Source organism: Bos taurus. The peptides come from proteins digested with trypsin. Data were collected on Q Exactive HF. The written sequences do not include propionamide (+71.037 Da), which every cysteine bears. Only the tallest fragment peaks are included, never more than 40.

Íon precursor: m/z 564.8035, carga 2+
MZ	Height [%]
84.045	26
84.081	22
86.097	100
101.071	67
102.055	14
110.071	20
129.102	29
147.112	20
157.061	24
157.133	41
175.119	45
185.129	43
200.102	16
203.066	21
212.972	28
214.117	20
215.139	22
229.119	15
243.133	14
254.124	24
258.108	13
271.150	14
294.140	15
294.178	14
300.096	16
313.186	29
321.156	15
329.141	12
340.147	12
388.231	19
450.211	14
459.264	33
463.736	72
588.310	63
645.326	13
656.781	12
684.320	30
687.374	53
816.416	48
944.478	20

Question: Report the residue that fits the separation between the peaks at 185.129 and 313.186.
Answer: Measured gap 128.057 versus residue mass 128.059: a match to glutamine (Q).

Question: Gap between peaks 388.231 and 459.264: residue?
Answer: The gap comes to 71.033. The residue that fits is alanine (A), residue mass 71.037.

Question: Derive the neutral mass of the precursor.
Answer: That works out to 1127.592 Da: (m/z − 1.00728) × 2.

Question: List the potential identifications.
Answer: LAQEVEAAAAR, firm

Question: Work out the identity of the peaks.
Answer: 84.045 imm E-H2O; 86.097 imm L/I; 101.071 imm Q; 102.055 imm E; 157.133 a(2); 175.119 y(1); 185.129 b(2); 200.102 internal AQ; 214.117 internal AAA; 229.119 internal EV; 258.108 internal QE; 313.186 b(3); 388.231 y(4); 459.264 y(5); 463.736 y(9)-H2O++; 588.310 y(6); 687.374 y(7); 816.416 y(8); 944.478 y(9)